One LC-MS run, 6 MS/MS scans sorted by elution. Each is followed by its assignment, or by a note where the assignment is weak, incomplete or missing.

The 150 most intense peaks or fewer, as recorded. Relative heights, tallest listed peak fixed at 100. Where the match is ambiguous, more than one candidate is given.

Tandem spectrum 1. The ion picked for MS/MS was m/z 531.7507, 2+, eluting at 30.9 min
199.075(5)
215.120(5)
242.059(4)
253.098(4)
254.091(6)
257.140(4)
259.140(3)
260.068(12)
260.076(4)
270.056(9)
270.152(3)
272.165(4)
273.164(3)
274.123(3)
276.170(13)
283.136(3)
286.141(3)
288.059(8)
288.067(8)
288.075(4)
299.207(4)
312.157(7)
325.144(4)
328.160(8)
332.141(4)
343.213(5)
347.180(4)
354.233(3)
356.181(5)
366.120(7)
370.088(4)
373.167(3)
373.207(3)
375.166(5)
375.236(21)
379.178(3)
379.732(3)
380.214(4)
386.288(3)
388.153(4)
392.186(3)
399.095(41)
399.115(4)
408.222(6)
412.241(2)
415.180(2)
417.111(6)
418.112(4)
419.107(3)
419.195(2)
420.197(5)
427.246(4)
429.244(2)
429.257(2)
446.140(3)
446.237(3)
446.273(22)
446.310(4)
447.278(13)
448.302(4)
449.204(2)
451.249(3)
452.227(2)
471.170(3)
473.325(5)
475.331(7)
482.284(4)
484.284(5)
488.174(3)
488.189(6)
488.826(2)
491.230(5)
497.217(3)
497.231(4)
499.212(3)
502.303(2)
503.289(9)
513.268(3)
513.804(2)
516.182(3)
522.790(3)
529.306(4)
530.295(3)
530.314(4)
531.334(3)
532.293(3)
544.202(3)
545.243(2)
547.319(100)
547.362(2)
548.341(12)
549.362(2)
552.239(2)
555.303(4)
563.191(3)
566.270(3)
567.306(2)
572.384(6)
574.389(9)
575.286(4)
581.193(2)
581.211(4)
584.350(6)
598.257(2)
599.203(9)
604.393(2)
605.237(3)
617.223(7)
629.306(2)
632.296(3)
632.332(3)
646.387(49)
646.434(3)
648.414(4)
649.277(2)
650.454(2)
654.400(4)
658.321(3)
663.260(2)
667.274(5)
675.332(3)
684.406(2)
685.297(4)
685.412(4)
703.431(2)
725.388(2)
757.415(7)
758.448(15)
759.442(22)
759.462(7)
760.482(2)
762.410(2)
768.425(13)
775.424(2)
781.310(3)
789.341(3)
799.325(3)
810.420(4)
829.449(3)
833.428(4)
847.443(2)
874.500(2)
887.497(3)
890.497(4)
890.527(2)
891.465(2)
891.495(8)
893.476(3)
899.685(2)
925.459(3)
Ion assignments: 276.170 y2; 375.236 y3; 446.273 y4; 547.319 y5; 646.387 y6; 775.424 y7; 288.067 b3; 417.111 b4; 516.182 b5; 617.223 b6; 259.140 y2-NH3; 429.244 y4-NH3; 529.306 y5-H2O; 757.415 y7-H2O; 451.249 y9-H2O 2+; 270.056 b3-H2O; 399.095 b4-H2O; 599.203 b6-H2O; 260.068 a3; 373.207 int TAVT; 447.278 y4 13C
Leading candidate: C[Pyro-carbamidomethyl]GSEVTAVTR
Confidence in the match: 0.70
Other contenders: none

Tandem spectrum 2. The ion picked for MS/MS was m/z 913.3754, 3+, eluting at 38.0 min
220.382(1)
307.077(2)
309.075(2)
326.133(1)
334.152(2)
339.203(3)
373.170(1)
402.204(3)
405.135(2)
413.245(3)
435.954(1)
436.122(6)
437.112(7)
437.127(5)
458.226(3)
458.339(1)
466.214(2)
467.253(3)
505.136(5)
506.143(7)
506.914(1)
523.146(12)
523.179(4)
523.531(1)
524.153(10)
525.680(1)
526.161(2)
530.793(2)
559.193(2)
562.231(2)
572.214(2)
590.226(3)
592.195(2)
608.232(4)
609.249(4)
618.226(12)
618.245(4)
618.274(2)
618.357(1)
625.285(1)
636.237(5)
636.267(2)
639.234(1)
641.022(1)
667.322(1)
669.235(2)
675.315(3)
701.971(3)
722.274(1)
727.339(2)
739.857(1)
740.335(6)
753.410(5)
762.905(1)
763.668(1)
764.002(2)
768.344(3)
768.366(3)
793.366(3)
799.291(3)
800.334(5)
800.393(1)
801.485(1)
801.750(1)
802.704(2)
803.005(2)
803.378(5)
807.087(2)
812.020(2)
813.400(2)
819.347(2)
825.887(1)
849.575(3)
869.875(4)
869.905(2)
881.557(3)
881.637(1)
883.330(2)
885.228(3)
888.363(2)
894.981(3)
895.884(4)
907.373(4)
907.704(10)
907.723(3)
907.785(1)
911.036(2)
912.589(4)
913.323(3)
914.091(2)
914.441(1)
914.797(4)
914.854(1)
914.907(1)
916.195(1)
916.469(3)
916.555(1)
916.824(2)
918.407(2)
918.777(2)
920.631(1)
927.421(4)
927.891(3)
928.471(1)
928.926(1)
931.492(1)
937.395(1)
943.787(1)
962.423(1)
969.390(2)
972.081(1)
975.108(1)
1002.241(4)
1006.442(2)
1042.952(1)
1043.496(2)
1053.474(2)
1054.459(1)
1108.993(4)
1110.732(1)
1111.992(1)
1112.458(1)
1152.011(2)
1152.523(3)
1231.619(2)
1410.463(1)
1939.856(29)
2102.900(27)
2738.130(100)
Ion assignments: 803.378 y7; 931.492 y8; 819.347 y13 2+; 869.875 y14 2+; 1939.856 y16; 2102.900 y17; 1152.011 y19 2+; 768.344 y19 3+; 307.077 b2; 436.122 b3; 523.146 b4; 636.237 b5; 799.291 b6; 918.407 y15-NH3 2+; 1042.952 y17-H2O 2+; 505.136 b4-H2O; 618.226 b5-H2O; 608.232 a5; 907.373 parent-H2O 3+; 907.704 parent-NH3 3+; 2738.130 parent
Leading candidate: C[Pyro-carbamidomethyl]YESLYSNTC[Carbamidomethyl]EEC[Carbamidomethyl]KKPIGC[Carbamidomethyl]NSR
Confidence in the match: 0.40
Other contenders: none

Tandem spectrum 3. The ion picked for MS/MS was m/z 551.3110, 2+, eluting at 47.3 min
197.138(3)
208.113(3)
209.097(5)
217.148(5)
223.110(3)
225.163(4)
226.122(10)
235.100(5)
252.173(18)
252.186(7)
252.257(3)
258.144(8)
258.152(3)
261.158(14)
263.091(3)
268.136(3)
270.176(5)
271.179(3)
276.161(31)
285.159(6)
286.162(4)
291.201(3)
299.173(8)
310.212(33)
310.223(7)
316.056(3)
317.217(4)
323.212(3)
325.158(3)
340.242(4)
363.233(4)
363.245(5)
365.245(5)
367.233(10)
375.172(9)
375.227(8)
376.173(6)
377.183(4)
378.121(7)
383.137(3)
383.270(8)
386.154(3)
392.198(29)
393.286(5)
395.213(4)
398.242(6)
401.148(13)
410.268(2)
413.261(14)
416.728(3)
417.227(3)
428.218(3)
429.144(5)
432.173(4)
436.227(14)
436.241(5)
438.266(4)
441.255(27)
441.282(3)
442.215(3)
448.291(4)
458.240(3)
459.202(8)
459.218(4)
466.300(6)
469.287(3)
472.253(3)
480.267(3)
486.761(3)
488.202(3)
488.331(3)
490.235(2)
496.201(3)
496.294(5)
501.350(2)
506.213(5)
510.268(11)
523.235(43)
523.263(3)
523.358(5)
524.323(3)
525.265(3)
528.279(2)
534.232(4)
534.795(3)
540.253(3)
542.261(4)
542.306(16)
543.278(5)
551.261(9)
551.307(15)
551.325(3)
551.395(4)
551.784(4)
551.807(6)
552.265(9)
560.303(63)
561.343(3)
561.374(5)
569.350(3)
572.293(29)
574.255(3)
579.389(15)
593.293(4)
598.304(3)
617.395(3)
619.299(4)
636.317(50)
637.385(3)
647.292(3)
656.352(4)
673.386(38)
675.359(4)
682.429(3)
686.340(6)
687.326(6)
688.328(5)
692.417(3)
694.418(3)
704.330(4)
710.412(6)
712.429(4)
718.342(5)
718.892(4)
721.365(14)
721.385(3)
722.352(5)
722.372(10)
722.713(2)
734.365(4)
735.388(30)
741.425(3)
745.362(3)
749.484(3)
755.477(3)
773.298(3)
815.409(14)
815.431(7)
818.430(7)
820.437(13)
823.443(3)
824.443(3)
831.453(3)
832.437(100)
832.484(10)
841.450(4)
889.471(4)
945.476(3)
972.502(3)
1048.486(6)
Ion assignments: 261.158 y2; 392.198 y3; 523.235 y4; 636.317 y5; 735.388 y6; 832.437 y7; 416.728 y7 2+; 270.176 b2; 367.233 b3; 466.300 b4; 579.389 b5; 710.412 b6; 841.450 b7; 375.172 y3-NH3; 506.213 y4-NH3; 619.299 y5-NH3; 815.409 y7-NH3; 472.253 y8-NH3 2+; 252.173 b2-H2O; 448.291 b4-H2O; 561.374 b5-H2O; 692.417 b6-H2O; 823.443 b7-H2O; 824.443 b7-NH3; 682.429 a6; 542.306 parent-H2O 2+; 551.307 parent 2+; 310.212 int PVL; 376.173 int LMM; 441.255 int PVLM; 572.293 int PVLMM; 686.340 int PVLMMN
Leading candidate: [Formyl]-IKPVLMMNK
Confidence in the match: 0.70
Other contenders: IK[Formyl]PVLMMNK [0.15]

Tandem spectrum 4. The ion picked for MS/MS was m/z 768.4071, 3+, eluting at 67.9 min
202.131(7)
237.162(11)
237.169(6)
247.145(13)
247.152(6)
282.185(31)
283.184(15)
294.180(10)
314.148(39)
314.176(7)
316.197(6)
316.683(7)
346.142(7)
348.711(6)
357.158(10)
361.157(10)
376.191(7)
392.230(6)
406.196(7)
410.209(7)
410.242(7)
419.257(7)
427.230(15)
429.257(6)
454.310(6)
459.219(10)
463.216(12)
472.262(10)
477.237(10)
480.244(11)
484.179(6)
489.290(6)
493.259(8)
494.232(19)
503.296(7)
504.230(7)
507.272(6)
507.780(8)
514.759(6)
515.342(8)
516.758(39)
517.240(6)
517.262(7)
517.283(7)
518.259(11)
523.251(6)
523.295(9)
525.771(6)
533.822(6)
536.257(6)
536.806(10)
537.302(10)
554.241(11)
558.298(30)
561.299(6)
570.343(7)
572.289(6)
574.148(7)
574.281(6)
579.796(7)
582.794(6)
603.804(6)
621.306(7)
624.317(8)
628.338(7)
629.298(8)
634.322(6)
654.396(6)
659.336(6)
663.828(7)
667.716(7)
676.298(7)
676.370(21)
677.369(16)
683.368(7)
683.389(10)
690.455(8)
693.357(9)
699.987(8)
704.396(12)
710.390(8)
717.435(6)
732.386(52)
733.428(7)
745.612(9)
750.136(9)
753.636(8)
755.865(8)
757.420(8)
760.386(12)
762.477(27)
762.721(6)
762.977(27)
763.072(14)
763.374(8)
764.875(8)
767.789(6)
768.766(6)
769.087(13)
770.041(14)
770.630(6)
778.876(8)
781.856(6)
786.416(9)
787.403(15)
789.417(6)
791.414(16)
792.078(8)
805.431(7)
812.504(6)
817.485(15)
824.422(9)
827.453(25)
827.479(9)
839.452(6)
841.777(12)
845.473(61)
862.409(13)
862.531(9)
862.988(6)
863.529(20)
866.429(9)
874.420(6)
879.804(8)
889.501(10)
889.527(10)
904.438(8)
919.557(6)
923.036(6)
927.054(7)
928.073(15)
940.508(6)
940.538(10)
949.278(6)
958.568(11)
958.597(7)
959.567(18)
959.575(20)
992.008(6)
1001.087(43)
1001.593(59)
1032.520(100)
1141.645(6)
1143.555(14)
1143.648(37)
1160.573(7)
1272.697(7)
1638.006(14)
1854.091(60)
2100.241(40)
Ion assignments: 294.180 y2; 480.244 y4; 676.370 y6; 1032.520 y9; 516.758 y9 2+; 1160.573 y10; 786.416 y14 2+; 732.386 b6; 845.473 b7; 958.568 b8; 536.806 b9 2+; 1143.648 b10; 463.216 y4-NH3; 561.299 y5-H2O; 659.336 y6-NH3; 787.403 y7-NH3; 1143.555 y10-NH3; 472.262 b4-H2O; 827.479 b7-H2O; 940.538 b8-H2O; 805.431 b14-H2O 2+; 704.396 a6; 817.485 a7; 762.721 parent-NH3 3+; 314.148 int NAQ; 357.158 int QPM; 406.196 int YEL; 427.230 int INAQ; 624.317 int PMQPVA; 517.262 y9 2+ 13C; 677.369 y6 13C
Leading candidate: [Formyl]-LGKYELLINAQPMQPVADFK
Confidence in the match: 0.30
Other contenders: none

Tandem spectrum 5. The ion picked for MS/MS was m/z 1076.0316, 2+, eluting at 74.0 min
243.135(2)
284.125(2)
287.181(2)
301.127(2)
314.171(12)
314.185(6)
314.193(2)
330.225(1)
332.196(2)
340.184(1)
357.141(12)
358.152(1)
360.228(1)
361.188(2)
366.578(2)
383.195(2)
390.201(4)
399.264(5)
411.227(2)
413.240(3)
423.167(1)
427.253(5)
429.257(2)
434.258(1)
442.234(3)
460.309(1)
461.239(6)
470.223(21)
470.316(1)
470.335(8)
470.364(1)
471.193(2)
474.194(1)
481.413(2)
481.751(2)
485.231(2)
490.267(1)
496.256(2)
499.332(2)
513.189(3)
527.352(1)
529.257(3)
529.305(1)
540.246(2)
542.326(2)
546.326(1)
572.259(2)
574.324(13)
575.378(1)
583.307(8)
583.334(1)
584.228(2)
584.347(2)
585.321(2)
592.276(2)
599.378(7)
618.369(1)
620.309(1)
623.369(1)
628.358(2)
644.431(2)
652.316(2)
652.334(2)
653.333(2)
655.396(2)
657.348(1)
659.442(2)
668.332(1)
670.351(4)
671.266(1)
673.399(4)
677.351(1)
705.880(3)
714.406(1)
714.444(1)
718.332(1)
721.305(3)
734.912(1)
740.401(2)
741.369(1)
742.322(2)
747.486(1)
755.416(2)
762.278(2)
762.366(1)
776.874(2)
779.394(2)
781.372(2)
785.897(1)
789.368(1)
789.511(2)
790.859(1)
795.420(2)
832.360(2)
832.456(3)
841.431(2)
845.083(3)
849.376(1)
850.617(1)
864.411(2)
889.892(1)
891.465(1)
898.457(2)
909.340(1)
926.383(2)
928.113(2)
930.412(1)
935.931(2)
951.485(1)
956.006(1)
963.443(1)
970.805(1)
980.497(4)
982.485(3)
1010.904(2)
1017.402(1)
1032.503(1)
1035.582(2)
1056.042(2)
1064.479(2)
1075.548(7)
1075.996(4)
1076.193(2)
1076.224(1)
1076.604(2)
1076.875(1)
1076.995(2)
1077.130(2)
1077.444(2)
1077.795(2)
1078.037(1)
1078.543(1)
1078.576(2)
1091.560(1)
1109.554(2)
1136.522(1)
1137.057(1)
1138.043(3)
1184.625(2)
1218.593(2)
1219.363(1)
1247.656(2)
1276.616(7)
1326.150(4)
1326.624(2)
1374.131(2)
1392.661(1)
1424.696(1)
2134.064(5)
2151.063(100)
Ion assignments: 470.335 y4; 599.378 y5; 714.406 y6; 980.497 y8; 741.369 y12 2+; 841.431 y14 2+; 357.141 b3; 470.223 b4; 583.307 b5; 670.351 b6; 930.412 b8; 889.892 b15 2+; 1091.560 y9-NH3; 668.332 y11-NH3 2+; 652.334 b6-H2O; 781.372 b7-H2O; 832.360 b14-H2O 2+; 442.234 a4; 2151.063 parent
Leading candidate: [Formyl]-NVDLLSEMLQEHDEPILK
Confidence in the match: 0.40
Other contenders: none

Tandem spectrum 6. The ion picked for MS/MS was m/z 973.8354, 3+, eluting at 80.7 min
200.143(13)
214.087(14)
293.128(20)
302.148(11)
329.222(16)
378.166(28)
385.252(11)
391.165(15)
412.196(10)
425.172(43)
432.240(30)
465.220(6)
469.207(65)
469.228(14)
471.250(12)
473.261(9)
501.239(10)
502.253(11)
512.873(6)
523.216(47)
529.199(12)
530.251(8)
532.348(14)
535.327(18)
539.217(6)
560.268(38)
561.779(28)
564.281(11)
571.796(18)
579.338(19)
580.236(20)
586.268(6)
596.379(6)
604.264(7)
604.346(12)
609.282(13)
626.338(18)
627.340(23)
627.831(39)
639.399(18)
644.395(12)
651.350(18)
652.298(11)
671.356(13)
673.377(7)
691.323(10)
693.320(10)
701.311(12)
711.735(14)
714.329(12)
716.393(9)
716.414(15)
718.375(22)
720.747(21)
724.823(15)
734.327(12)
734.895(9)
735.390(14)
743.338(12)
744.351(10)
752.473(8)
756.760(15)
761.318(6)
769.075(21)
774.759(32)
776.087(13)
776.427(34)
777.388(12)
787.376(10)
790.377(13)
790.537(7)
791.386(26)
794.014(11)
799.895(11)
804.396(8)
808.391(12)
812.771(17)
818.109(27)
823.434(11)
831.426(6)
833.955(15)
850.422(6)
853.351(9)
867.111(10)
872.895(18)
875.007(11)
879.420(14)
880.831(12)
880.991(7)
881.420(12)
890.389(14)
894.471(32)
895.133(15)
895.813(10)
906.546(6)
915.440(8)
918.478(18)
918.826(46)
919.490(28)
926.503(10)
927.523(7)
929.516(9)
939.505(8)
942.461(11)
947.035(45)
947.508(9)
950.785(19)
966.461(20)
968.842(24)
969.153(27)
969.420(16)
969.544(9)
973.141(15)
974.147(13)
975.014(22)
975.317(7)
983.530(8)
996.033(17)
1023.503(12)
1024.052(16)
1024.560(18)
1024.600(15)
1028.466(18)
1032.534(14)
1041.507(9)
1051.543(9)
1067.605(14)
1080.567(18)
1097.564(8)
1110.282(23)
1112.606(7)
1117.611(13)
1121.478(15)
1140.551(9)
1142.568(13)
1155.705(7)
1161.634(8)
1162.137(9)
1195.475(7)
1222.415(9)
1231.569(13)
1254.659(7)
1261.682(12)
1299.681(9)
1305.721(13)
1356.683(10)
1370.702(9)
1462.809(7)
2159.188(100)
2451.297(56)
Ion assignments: 469.207 y4; 761.318 y6; 1028.466 y9; 804.396 y14 2+; 501.239 b4; 777.388 b6; 1041.507 b8; 2159.188 b19; 2451.297 b21; 1299.681 b22 2+; 580.236 y5-H2O; 1023.503 b8-H2O
Leading candidate: HSLYYIYTALSRPVNLPGIYEFTAM
Confidence in the match: 0.30
Other contenders: none

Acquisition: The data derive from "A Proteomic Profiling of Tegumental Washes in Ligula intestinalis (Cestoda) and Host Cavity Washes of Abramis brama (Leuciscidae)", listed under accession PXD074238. Recorded for this sample: extract: PBS wash with protease inhibitors. Protease used: trypsin. Mass spectrometer used: timsTOF Pro.